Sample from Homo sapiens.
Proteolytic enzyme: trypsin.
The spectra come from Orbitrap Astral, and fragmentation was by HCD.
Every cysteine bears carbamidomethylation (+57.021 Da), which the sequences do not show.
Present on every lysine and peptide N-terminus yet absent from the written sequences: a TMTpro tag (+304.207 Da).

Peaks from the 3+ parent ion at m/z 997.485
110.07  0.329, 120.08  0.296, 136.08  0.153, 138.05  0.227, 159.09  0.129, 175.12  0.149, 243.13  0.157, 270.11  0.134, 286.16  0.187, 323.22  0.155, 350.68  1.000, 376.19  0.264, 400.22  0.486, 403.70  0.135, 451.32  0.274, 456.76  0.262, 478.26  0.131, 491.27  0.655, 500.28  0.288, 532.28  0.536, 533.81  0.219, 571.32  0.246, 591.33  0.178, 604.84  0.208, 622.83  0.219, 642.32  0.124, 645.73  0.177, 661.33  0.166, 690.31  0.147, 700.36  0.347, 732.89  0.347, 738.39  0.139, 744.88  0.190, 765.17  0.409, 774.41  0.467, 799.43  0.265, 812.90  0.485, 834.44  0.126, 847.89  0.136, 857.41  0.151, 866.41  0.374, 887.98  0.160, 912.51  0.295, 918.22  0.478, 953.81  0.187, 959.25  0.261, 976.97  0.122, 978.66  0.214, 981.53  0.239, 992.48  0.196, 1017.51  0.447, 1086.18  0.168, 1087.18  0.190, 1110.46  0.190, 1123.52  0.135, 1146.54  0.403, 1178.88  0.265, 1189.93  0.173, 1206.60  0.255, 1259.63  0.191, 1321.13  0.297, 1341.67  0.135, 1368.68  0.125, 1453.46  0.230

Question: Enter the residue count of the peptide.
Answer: 23 residues in total.

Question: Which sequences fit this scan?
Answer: EHEVLSLCSEQDIEGWLEGVNSR
Estimated confidence: 99%
Could also be: n/a

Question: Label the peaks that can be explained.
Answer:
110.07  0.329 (immonium H), 120.08  0.296 (unknown), 136.08  0.153 (unknown), 138.05  0.227 (unknown), 159.09  0.129 (immonium W), 175.12  0.149 (y1+), 243.13  0.157 (IE internal), 270.11  0.134 (unknown), 286.16  0.187 (b2++), 323.22  0.155 (unknown), 350.68  1.000 (b3++), 376.19  0.264 (y3+), 400.22  0.486 (b4++), 403.70  0.135 (unknown), 451.32  0.274 (unknown), 456.76  0.262 (b5++), 478.26  0.131 (unknown), 491.27  0.655 (b6-H2O++), 500.28  0.288 (b6++), 532.28  0.536 (y5+), 533.81  0.219 (unknown), 571.32  0.246 (b2+), 591.33  0.178 (unknown), 604.84  0.208 (unknown), 622.83  0.219 (unknown), 642.32  0.124 (unknown), 645.73  0.177 (unknown), 661.33  0.166 (y6+), 690.31  0.147 (unknown), 700.36  0.347 (b3+), 732.89  0.347 (unknown), 738.39  0.139 (unknown), 744.88  0.190 (b10++), 765.17  0.409 (unknown), 774.41  0.467 (y7+), 799.43  0.265 (b4+), 812.90  0.485 (unknown), 834.44  0.126 (unknown), 847.89  0.136 (unknown), 857.41  0.151 (b12-H2O++), 866.41  0.374 (b12++), 887.98  0.160 (unknown), 912.51  0.295 (b5+), 918.22  0.478 (unknown), 953.81  0.187 (unknown), 959.25  0.261 (unknown), 976.97  0.122 (unknown), 978.66  0.214 (unknown), 981.53  0.239 (b6-H2O+), 992.48  0.196 (unknown), 1017.51  0.447 (y9+), 1086.18  0.168 (unknown), 1087.18  0.190 (unknown), 1110.46  0.190 (unknown), 1123.52  0.135 (unknown), 1146.54  0.403 (y10+), 1178.88  0.265 (unknown), 1189.93  0.173 (unknown), 1206.60  0.255 (unknown), 1259.63  0.191 (y11+), 1321.13  0.297 (unknown), 1341.67  0.135 (b9-H2O+), 1368.68  0.125 (unknown), 1453.46  0.230 (unknown)

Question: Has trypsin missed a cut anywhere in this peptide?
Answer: It has none.

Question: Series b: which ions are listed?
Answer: b2, b3, b4, b5, b6, b10 and b12.

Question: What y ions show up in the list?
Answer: y1, y3, y5, y6, y7, y9, y10 and y11.

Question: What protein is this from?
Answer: Sorting nexin-18 (SNX18, Q96RF0), residues 23 to 45.